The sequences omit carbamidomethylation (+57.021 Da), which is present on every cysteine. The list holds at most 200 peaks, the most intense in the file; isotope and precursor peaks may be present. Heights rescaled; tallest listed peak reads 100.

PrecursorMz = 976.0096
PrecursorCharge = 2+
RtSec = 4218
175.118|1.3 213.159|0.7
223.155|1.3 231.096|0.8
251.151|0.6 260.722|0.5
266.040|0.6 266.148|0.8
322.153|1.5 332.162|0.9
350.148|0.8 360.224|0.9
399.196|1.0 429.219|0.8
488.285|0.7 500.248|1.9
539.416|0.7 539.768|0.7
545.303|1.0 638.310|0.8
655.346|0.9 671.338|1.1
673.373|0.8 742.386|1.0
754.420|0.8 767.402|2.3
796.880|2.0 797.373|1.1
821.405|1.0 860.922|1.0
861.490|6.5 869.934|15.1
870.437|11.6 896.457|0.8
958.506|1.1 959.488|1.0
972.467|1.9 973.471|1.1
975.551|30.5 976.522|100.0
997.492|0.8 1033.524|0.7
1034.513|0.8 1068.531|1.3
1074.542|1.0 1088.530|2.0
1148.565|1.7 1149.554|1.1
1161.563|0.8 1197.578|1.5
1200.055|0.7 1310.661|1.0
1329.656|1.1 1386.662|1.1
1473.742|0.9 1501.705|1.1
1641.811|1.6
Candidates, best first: {"VLPPAYLEATEPAVTHDK": 0.99}
Modifications: none; Elemental formula: C89H139N21O28; Explained intensity: 21%; Cleavages seen: 11 of 17; Organism: Homo sapiens; Observed mass: 1950.005 Da; Order not fixed by the main ion series: V1-L2, P4-A5, P12-V14, H16-K18
Peaks accounted for:
213.159 b2
231.096 int TE
266.148 int PPA
332.162 int PAY
399.196 y3
500.248 y4
671.338 int PPAYLE
767.402 y7
821.405 y15 2+
860.922 y16-H2O 2+
869.934 y16 2+
870.437 y16 2+ isotope
896.457 y8
997.492 y9
1068.531 y10
1197.578 y11
1310.661 y12
1473.742 y13
1641.811 y15

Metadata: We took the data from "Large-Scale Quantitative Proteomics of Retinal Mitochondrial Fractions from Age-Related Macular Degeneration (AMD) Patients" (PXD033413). Organism(s): Homo sapiens. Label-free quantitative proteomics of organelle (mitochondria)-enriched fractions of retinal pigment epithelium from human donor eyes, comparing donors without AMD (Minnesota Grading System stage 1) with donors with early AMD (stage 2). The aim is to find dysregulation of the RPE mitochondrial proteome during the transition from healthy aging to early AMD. Experimental condition: material: retinal pigment epithelium, organelle-enriched fraction; clinical group: early AMD (Minnesota Grading System stage 2). Protein digestion was performed with trypsin. Mass spectrometer used: Orbitrap Fusion Lumos.